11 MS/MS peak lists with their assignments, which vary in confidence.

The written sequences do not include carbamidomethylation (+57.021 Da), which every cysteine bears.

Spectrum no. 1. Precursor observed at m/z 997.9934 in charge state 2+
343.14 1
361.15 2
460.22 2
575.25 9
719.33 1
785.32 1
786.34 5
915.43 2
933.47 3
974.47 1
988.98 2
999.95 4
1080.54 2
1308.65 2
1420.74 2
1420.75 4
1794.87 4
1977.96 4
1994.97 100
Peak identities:
1420.74 y11
1794.87 y14 +CVD
361.15 b3 +VTC
460.22 b4 +V
575.25 b5 +D
786.34 b7 +PN
343.14 b3-H2O
988.98 parent-H2O^2
Potential peptides: {"VTCVDPNPNFEK[hydroxyisobutyryl]FLTK": "doubtful"}

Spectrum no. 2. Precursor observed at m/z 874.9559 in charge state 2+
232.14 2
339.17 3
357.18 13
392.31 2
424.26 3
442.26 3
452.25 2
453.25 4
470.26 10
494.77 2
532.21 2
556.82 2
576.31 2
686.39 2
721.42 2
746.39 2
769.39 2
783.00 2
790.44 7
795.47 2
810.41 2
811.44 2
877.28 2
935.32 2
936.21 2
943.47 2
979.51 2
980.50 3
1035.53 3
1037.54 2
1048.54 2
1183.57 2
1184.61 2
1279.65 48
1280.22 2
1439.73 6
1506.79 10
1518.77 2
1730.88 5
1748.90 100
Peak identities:
232.14 y2 +GR
576.31 y6
790.44 y7 +K[hydroxyisobutyryl]
1035.53 y10 +GGM
1279.65 y12 +PF
1506.79 y14 +NL
357.18 b3 +ELN
470.26 b4 +L
339.17 b3-H2O
452.25 b4-H2O
810.41 b8-H2O
442.26 a4
1748.90 parent
Potential peptides: {"ELNLPFGGMK[hydroxyisobutyryl]SSGIGR": "tentative"}

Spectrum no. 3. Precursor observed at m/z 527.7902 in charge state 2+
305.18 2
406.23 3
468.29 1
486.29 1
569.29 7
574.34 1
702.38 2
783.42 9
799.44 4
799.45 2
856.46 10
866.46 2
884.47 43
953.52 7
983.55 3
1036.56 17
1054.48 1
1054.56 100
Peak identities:
305.18 y3 +SAK
406.23 y4 +T
569.29 y5 +Y
783.42 y6 +K[hydroxyisobutyryl]
884.47 y7 +T
983.55 y8 +V
486.29 b4
866.46 y7-H2O
468.29 b4-H2O
Potential peptides: {"AVTK[hydroxyisobutyryl]YTSAK": "fairly confident"}
Matched intensity: 33%; Backbone bonds with an ion: 6 of 8; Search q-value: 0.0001

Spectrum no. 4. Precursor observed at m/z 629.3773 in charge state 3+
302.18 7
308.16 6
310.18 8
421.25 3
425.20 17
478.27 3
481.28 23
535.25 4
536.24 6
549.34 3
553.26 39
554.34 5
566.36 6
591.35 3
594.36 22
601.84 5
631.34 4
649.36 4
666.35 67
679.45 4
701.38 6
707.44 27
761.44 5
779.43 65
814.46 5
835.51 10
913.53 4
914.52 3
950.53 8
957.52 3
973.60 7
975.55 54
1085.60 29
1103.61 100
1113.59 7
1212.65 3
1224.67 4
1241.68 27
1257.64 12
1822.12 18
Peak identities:
761.44 y7
973.60 y9 +IV
554.34 b5
701.38 b6 +M[Oxidation]
814.46 b7 +I
913.53 b8 +V
Potential peptides: {"RLLGNM[Oxidation]IVIVLGHHLGK": "fairly confident"}
Matched intensity: 5%; Backbone bonds with an ion: 5 of 16; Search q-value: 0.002; Cleavage: one end was not made by the enzyme

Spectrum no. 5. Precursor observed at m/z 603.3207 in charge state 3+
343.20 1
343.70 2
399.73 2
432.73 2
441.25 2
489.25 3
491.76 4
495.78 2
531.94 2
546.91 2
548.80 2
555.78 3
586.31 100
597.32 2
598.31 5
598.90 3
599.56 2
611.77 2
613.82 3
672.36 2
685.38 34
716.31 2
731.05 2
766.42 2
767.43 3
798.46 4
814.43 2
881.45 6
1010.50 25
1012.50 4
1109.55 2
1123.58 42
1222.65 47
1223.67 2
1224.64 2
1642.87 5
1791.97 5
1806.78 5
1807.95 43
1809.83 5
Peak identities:
489.25 y3 +WQR
586.31 y4 +P
685.38 y5 +V
798.46 y6 +I
399.73 y6^2
766.42 b6
881.45 b7 +D
1010.50 b8 +E
1123.58 b9 +I
1222.65 b10 +V
597.32 parent-H2O^3
1807.95 parent
Potential peptides: {"LLHGMK[hydroxyisobutyryl]DEIVPWQR": "tentative"}

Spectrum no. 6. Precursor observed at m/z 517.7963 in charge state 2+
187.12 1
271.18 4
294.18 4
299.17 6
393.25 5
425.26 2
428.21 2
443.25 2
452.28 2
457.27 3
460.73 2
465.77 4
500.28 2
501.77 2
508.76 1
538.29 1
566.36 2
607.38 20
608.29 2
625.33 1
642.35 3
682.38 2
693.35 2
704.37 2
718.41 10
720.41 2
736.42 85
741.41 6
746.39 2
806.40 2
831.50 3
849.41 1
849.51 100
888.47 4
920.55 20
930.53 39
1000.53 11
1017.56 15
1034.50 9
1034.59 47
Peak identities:
294.18 y2 +FK
393.25 y3 +V
607.38 y4 +K[hydroxyisobutyryl]
736.42 y5 +E
849.51 y6 +I
425.26 y6^2
920.55 y7 +A
299.17 b3 +NAI
428.21 b4 +E
642.35 b5 +K[hydroxyisobutyryl]
741.41 b6 +V
718.41 y5-H2O
831.50 y6-H2O
271.18 a3
1034.59 parent
443.25 internal EK[hydroxyisobutyryl]V
457.27 internal IEK[hydroxyisobutyryl]
Potential peptides: {"NAIEK[hydroxyisobutyryl]VFK": "fairly confident"}
Matched intensity: 74%; Backbone bonds with an ion: 6 of 7; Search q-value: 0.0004; Cleavage: one end was not made by the enzyme

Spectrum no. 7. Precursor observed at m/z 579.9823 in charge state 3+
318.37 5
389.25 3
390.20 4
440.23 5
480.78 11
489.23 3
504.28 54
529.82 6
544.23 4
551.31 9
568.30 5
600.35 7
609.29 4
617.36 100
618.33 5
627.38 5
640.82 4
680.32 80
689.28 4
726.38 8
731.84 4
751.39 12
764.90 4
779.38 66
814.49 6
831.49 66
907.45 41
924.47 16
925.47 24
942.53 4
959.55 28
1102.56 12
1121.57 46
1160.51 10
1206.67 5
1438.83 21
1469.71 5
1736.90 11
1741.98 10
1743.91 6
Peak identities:
389.25 y3 +TLR
504.28 y4 +D
617.36 y5 +L
831.49 y6 +K[hydroxyisobutyryl]
959.55 y7 +Q
529.82 y8^2 +V
609.29 b5
680.32 b6 +A
779.38 b7 +V
390.20 b7^2
907.45 b8 +Q
1121.57 b9 +K[hydroxyisobutyryl]
942.53 y7-NH3
751.39 a7
Potential peptides: {"AHWVDAVQK[hydroxyisobutyryl]LDTLR": "fairly confident"}
Matched intensity: 71%; Backbone bonds with an ion: 7 of 13; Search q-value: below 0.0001

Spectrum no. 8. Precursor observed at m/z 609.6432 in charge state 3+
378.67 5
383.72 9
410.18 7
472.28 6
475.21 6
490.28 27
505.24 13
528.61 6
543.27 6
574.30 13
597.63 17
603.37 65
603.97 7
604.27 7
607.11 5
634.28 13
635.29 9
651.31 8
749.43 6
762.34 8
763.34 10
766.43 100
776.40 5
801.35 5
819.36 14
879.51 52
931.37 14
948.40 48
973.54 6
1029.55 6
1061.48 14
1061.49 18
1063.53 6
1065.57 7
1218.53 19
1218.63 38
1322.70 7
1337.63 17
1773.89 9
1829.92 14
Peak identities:
490.28 y3 +K[hydroxyisobutyryl]EK
603.37 y4 +L
766.43 y5 +Y
383.72 y5^2
879.51 y6 +L
1065.57 y8 +GE
1322.70 y10 +EQ
505.24 b4
634.28 b5 +E
762.34 b6 +Q
819.36 b7 +G
410.18 b7^2
948.40 b8 +E
1061.49 b9 +L
1337.63 b11 +YL
472.28 y3-H2O
801.35 b7-H2O
931.37 b8-NH3
604.27 b10-NH3^2
603.97 parent-NH3^3
Potential peptides: {"KNDFEQGELYLK[hydroxyisobutyryl]EK": "fairly confident"}
Matched intensity: 68%; Backbone bonds with an ion: 8 of 13; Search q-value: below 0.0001

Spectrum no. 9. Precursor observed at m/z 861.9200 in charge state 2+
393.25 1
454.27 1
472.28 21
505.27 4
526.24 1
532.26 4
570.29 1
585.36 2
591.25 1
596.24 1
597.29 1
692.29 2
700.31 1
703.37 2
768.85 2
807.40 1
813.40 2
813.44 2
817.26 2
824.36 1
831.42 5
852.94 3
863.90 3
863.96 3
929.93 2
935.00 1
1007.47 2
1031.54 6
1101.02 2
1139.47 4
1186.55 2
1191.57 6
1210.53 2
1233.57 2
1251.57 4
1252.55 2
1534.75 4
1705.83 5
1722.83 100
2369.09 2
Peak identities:
472.28 y4
585.36 y5 +I
831.42 y7 +DM
1031.54 y9 +SL
1191.57 y10 +C
1534.75 y12 +EK[hydroxyisobutyryl]
532.26 b4
692.29 b5 +C
1251.57 b10
454.27 y4-H2O
1722.83 parent
591.25 internal SEK[hydroxyisobutyryl]C
Potential peptides: {"TSEK[hydroxyisobutyryl]CSLDMIPDLK": "tentative"}

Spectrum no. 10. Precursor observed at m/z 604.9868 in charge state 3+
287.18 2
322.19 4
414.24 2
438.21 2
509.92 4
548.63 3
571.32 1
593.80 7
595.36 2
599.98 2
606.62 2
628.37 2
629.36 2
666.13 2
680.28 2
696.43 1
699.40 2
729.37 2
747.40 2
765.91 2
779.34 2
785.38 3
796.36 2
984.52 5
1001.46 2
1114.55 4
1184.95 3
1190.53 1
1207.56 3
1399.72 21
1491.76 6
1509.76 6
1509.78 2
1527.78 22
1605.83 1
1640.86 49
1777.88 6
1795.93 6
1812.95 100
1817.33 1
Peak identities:
322.19 y2 +FR
785.38 y6
1001.46 y8 +SE
1114.55 y9 +I
1399.72 y11 +K[hydroxyisobutyryl]A
1527.78 y12 +Q
1640.86 y13 +I
414.24 b4
628.37 b5 +K[hydroxyisobutyryl]
699.40 b6 +A
1491.76 b13
1509.78 y12-H2O
1812.95 parent
Potential peptides: {"TAIQK[hydroxyisobutyryl]AISEGYKDFR": "fairly confident"}
Matched intensity: 75%; Backbone bonds with an ion: 8 of 14; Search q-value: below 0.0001

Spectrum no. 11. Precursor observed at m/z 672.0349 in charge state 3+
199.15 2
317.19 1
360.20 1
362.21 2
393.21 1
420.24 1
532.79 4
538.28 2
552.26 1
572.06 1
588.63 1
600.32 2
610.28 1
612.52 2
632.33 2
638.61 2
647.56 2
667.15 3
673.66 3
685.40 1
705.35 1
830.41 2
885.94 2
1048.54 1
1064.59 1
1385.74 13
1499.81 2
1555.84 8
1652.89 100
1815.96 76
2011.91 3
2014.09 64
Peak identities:
420.24 y6^2
1064.59 y8 +PQ
532.79 y8^2
1385.74 y11 +PSH
1555.84 y13 +GL
1652.89 y14 +P
1815.96 y15 +Y
199.15 b2 +VV
362.21 b3 +Y
685.40 y5-NH3
2014.09 parent
360.20 internal VYP
Potential peptides: {"VVYPGLPSHPQHELAK[hydroxyisobutyryl]R": "doubtful"}

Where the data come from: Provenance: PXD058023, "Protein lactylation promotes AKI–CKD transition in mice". Source species: Mus musculus. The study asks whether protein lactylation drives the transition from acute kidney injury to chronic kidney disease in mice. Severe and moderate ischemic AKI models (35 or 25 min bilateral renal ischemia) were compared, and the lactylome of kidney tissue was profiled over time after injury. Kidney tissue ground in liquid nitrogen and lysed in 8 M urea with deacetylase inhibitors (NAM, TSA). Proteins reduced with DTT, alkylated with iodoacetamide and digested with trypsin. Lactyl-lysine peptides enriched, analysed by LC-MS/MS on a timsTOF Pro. Proteins were cut into peptides with trypsin. The measurements were made on timsTOF Pro. Charge deconvolution was applied to those fragments whose charge was readable.